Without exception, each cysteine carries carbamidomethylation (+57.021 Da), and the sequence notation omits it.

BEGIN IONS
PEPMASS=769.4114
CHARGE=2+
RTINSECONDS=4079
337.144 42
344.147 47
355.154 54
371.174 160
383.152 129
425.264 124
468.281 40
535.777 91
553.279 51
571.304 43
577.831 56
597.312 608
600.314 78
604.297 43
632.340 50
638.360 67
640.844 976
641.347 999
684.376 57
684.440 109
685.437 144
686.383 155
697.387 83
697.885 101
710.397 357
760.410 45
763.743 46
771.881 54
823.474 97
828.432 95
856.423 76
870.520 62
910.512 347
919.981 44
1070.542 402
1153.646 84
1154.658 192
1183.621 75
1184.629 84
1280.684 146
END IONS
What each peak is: y3 425.264; y5 597.312; y6 710.397; y7 823.474; y8 910.512; y9 1070.542; y9++ 535.777; y10 1183.621; y11 1280.684; y11++ 640.844; y12++ 697.387; b5 468.281; b8 828.432; y11-NH3++ 632.340; precursor-H2O++ 760.410; int. PIC 371.174; int. PICSLI 684.376; y11++ isotope 641.347; y12++ isotope 697.885; y10 isotope 1184.629
ID: SGLPICSLIGDHLR [near certain, 99%]
Modifications: only the fixed ones
Precursor mass error: -0.0 ppm
Share of listed intensity explained: 76%
Bonds covered: 9 of 13
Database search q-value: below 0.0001
Neutral mass: 1536.808 Da
Stretches of unproven order: S1-G2, G10-D11, H12-R14

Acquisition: Species of origin: Adineta vaga. The enzyme used for digestion was trypsin. Measurements were performed with timsTOF Pro as the instrument.